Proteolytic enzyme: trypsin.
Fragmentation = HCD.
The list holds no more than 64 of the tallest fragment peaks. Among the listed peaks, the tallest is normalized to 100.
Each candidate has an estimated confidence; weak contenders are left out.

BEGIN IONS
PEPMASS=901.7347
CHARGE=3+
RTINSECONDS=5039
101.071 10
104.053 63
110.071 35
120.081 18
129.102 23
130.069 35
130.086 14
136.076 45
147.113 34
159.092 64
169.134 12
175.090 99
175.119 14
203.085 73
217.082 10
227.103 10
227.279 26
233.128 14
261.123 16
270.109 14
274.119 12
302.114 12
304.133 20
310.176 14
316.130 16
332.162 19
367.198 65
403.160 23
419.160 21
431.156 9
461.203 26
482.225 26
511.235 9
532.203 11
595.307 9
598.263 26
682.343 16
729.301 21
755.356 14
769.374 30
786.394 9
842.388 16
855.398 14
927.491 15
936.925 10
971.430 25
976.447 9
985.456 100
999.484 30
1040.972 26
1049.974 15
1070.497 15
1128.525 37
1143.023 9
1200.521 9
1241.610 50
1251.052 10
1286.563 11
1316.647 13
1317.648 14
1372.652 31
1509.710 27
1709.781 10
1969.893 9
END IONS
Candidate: MATDWEPYAEHMLEVMSSIDGYK
Confidence in the match: 0.98
Precursor error: +4.4 ppm
Matched intensity: 85%
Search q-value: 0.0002
Neutral mass: 2702.182 Da
Peptide ends: one end was not made by the enzyme
Fragment ions:
* 147.113 = y1
* 310.176 = y2
* 367.198 = y3
* 482.225 = y4
* 595.307 = y5
* 682.343 = y6
* 769.374 = y7
* 999.484 = y9
* 1128.525 = y10
* 1241.610 = y11
* 1372.652 = y12
* 1509.710 = y13
* 755.356 = y13^2+
* 1709.781 = y15
* 855.398 = y15^2+
* 936.925 = y16^2+
* 1969.893 = y17
* 985.456 = y17^2+
* 1049.974 = y18^2+
* 1143.023 = y19^2+
* 1200.521 = y20^2+
* 1251.052 = y21^2+
* 1286.563 = y22^2+
* 203.085 = b2
* 304.133 = b3
* 419.160 = b4
* 129.102 = y1-18
* 130.086 = y1-17
* 976.447 = y17-18^2+
* 1040.972 = y18-18^2+
* 175.090 = a2
* 217.082 = int. TD
* 227.103 = int. EP
* 233.128 = int. PY-28
* 261.123 = int. PY
* 274.119 = int. DW-28
* 302.114 = int. DW
* 316.130 = int. WE
* 332.162 = int. PYA
* 403.160 = int. TDW
* 431.156 = int. DWE
* 461.203 = int. EPYA
* 511.235 = int. EHML
* 532.203 = int. TDWE
* 598.263 = int. PYAEH
* 729.301 = int. PYAEHM
* 104.053 = imm. M
* 110.071 = imm. H
* 136.076 = imm. Y
* 159.092 = imm. W